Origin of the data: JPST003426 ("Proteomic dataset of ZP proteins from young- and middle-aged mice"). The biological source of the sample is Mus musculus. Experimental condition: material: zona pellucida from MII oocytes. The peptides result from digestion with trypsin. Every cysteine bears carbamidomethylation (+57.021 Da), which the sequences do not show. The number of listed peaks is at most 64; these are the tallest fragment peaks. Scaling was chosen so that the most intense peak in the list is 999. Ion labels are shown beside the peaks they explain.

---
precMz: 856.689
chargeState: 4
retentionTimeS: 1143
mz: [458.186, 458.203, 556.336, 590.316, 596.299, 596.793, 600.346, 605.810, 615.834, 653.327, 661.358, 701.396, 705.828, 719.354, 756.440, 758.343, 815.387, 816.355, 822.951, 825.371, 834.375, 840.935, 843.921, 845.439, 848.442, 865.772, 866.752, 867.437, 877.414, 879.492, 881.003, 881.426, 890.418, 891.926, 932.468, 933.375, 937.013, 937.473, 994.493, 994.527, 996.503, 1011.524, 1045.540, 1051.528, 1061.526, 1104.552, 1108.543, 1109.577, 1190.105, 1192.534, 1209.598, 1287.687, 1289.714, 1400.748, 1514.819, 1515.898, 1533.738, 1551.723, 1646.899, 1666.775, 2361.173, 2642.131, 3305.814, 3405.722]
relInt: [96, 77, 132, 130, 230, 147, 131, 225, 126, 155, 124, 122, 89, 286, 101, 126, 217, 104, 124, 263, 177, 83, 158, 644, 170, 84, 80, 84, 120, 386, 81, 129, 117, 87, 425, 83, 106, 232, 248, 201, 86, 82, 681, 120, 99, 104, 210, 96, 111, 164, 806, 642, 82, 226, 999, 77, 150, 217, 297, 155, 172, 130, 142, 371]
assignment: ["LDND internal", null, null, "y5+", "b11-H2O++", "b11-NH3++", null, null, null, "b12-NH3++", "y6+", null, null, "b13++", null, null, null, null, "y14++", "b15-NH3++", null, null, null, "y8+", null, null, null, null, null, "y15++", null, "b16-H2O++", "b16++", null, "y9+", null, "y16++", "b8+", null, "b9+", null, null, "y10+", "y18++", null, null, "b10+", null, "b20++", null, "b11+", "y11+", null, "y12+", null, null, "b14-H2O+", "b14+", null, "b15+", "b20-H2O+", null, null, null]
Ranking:
1. IITHPNFNGNTLDNDIMLIK[Glutaryl]LSSPATLNSR	0.90
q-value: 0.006
Protein: Trypsin (P00761)
Residues: 78-107
Protein's organism: Sus scrofa
Neutral mass: 3422.727 Da
Order not shown by the fragments: I1-N8, M17-L18, S23-P24, T26-R30